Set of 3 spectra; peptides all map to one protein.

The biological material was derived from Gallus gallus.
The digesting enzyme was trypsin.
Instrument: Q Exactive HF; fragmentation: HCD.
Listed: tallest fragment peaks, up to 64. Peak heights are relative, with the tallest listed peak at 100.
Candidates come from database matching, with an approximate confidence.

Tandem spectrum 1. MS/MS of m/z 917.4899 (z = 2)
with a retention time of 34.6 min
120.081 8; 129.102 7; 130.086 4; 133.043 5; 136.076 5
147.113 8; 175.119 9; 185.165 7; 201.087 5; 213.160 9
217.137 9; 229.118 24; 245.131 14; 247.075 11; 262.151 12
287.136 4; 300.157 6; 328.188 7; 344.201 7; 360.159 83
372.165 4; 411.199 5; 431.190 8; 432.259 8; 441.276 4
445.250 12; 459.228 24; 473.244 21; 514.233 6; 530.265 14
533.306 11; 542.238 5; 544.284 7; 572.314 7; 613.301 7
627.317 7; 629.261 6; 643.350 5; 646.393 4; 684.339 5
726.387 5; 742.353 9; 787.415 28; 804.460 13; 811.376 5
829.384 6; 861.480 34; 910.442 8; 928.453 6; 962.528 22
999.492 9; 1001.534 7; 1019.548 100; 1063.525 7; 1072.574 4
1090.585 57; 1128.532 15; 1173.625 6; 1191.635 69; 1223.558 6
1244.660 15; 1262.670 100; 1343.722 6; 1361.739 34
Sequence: IDMLVATAGTGGTITGISR (prob. 99%)
Matched peaks:
120.081 8 n/a; 129.102 7 n/a; 130.086 4 n/a; 133.043 5 n/a; 136.076 5 n/a
147.113 8 n/a; 175.119 9 y1; 185.165 7 internal LV-CO; 201.087 5 n/a; 213.160 9 internal LV
217.137 9 internal ML-CO; 229.118 24 b2; 245.131 14 internal ML; 247.075 11 internal DM; 262.151 12 y2
287.136 4 internal AGTG; 300.157 6 n/a; 328.188 7 n/a; 344.201 7 internal MLV; 360.159 83 b3
372.165 4 n/a; 411.199 5 n/a; 431.190 8 n/a; 432.259 8 y4; 441.276 4 n/a
445.250 12 a4; 459.228 24 internal DMLV; 473.244 21 b4; 514.233 6 n/a; 530.265 14 n/a
533.306 11 y5; 542.238 5 n/a; 544.284 7 n/a; 572.314 7 b5; 613.301 7 n/a
627.317 7 n/a; 629.261 6 n/a; 643.350 5 b6; 646.393 4 y6; 684.339 5 n/a
726.387 5 b7-H2O; 742.353 9 n/a; 787.415 28 n/a; 804.460 13 y8; 811.376 5 n/a
829.384 6 n/a; 861.480 34 y9; 910.442 8 n/a; 928.453 6 n/a; 962.528 22 y10
999.492 9 n/a; 1001.534 7 y11-H2O; 1019.548 100 y11; 1063.525 7 n/a; 1072.574 4 y12-H2O
1090.585 57 y12; 1128.532 15 n/a; 1173.625 6 y13-H2O; 1191.635 69 y13; 1223.558 6 n/a
1244.660 15 y14-H2O; 1262.670 100 y14; 1343.722 6 y15-H2O; 1361.739 34 y15

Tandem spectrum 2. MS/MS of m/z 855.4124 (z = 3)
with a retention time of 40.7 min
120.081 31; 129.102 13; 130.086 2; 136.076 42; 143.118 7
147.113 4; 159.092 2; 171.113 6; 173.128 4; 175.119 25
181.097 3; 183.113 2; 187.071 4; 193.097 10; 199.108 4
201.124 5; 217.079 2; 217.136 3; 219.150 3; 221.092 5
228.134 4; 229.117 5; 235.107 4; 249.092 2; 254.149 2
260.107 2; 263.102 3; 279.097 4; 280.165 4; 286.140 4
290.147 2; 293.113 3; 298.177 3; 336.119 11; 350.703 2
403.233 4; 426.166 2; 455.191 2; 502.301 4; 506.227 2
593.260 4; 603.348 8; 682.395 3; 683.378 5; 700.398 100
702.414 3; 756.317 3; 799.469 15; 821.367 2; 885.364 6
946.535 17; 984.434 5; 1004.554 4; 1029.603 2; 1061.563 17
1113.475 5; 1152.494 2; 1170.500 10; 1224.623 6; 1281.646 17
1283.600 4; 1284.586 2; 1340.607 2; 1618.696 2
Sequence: TDKTM[Oxidation]YEVEGIGYDFVPTVLDR (prob. 99%)
Matched peaks:
120.081 31 Imm-F; 129.102 13 n/a; 130.086 2 n/a; 136.076 42 Imm-Y; 143.118 7 internal GI-CO
147.113 4 n/a; 159.092 2 n/a; 171.113 6 internal GI; 173.128 4 internal TV-CO; 175.119 25 y1
181.097 3 internal PT-H2O; 183.113 2 internal TV-H2O; 187.071 4 internal EG; 193.097 10 internal GY-CO; 199.108 4 internal PT
201.124 5 internal TV; 217.079 2 b2; 217.136 3 n/a; 219.150 3 n/a; 221.092 5 internal GY
228.134 4 internal GIG; 229.117 5 internal EV; 235.107 4 internal DF-CO; 249.092 2 internal TM[Oxidation]; 254.149 2 n/a
260.107 2 n/a; 263.102 3 internal DF; 279.097 4 internal YD; 280.165 4 internal VPT-H2O; 286.140 4 internal VEG
290.147 2 y2; 293.113 3 internal YE; 298.177 3 internal VPT; 336.119 11 internal GYD; 350.703 2 y6(2+)
403.233 4 y3; 426.166 2 internal YDF; 455.191 2 n/a; 502.301 4 y4; 506.227 2 n/a
593.260 4 b5; 603.348 8 y5; 682.395 3 y6-H2O; 683.378 5 y6-NH3; 700.398 100 y6
702.414 3 n/a; 756.317 3 b6; 799.469 15 y7; 821.367 2 b7-CH4SO; 885.364 6 b7
946.535 17 y8; 984.434 5 b8; 1004.554 4 n/a; 1029.603 2 n/a; 1061.563 17 y9
1113.475 5 b9; 1152.494 2 b10-H2O; 1170.500 10 b10; 1224.623 6 y10; 1281.646 17 y11
1283.600 4 n/a; 1284.586 2 n/a; 1340.607 2 b12; 1618.696 2 b14

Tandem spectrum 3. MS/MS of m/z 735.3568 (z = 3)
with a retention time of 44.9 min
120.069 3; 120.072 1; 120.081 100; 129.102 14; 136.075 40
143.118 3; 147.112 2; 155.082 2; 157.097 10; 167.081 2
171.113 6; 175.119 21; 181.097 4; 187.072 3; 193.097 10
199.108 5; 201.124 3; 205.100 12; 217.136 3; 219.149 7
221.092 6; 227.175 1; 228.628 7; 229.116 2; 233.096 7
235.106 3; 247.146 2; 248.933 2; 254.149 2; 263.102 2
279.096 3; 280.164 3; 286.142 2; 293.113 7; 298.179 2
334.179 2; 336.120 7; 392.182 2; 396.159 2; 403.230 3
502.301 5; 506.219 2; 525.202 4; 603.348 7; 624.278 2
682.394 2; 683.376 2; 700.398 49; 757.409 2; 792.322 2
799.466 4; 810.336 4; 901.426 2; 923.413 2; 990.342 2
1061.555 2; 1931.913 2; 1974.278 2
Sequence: TMYEVEGIGYDFVPTVLDR (prob. 99%)
Matched peaks:
120.069 3 n/a; 120.072 1 n/a; 120.081 100 Imm-F; 129.102 14 n/a; 136.075 40 Imm-Y
143.118 3 internal GI-CO; 147.112 2 n/a; 155.082 2 n/a; 157.097 10 n/a; 167.081 2 n/a
171.113 6 internal GI; 175.119 21 y1; 181.097 4 internal PT-H2O; 187.072 3 internal EG; 193.097 10 internal GY-CO
199.108 5 internal PT; 201.124 3 internal TV; 205.100 12 a2; 217.136 3 n/a; 219.149 7 internal FV-CO
221.092 6 internal GY; 227.175 1 n/a; 228.628 7 n/a; 229.116 2 internal EV; 233.096 7 b2
235.106 3 internal DF-CO; 247.146 2 internal FV; 248.933 2 n/a; 254.149 2 n/a; 263.102 2 internal DF
279.096 3 internal YD; 280.164 3 internal VPT-H2O; 286.142 2 internal VEG; 293.113 7 internal YE; 298.179 2 internal VPT
334.179 2 internal IGY; 336.120 7 internal GYD; 392.182 2 internal YEV; 396.159 2 b3; 403.230 3 y3
502.301 5 y4; 506.219 2 n/a; 525.202 4 b4; 603.348 7 y5; 624.278 2 n/a
682.394 2 y6-H2O; 683.376 2 y6-NH3; 700.398 49 y6; 757.409 2 n/a; 792.322 2 b7-H2O
799.466 4 y7; 810.336 4 b7; 901.426 2 n/a; 923.413 2 b8; 990.342 2 n/a
1061.555 2 y9; 1931.913 2 n/a; 1974.278 2 n/a

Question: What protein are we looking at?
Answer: Cystathionine beta-synthase (CBS, A0A8V0Y6C9).

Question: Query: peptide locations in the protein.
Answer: IDMLVATAGTGGTITGISR (276-294), TDKTMYEVEGIGYDFVPTVLDR (324-345), TMYEVEGIGYDFVPTVLDR (327-345).

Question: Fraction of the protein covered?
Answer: The protein has 580 residues and they cover 41 of them (7%).